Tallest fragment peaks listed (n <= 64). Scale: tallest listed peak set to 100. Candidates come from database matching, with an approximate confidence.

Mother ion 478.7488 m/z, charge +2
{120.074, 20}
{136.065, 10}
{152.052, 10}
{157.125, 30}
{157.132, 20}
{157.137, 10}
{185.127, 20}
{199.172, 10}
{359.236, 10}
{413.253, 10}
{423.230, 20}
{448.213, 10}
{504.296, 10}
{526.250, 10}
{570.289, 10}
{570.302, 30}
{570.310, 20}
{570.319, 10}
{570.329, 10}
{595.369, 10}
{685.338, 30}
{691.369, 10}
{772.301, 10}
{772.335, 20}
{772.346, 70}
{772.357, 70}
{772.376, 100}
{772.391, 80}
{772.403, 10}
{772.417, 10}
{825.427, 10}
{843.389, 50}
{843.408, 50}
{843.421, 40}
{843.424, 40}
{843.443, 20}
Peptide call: IASDFTFR
Est. probability: 0.99
Modified residues: none | Calculated monoisotopic mass: 955.4763 Da | Precursor mass error: +7.0 ppm | Bond coverage: 5 of 7 | From protein: Proton pump-interactor 1 (CHLRE_03g194350v5, A0A2K3DYI3) | Taxon: Chlamydomonas reinhardtii | Observed mass: 955.483 Da
Matched peaks:
- a(2), 157.132
- b(2), 185.127
- y(3), 423.230
- y(4), 570.302
- y(5), 685.338
- y(6), 772.357
- y(7), 843.408

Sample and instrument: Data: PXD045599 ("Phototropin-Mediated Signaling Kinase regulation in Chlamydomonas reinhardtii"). This sample is of Chlamydomonas reinhardtii origin. Proteins were subjected to digestion with trypsin. The instrument was TripleTOF 5600.